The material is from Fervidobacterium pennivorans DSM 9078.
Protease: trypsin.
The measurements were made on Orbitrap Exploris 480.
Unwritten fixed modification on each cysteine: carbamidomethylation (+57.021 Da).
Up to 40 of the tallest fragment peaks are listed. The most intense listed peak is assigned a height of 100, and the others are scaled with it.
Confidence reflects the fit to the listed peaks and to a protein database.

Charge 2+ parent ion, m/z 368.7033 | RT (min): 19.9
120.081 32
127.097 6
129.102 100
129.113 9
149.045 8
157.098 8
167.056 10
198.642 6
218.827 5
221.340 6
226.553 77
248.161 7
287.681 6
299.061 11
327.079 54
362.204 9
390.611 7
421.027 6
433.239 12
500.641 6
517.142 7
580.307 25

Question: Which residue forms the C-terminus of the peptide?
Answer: Lysine (K)

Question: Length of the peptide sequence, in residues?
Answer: It has 7 residues.

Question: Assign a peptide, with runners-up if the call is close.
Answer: GVFANTK (98%)

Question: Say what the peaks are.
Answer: 248.161 y2, 362.204 y3, 433.239 y4, 580.307 y5, 157.098 b2, 129.102 a2, 120.081 imm(F)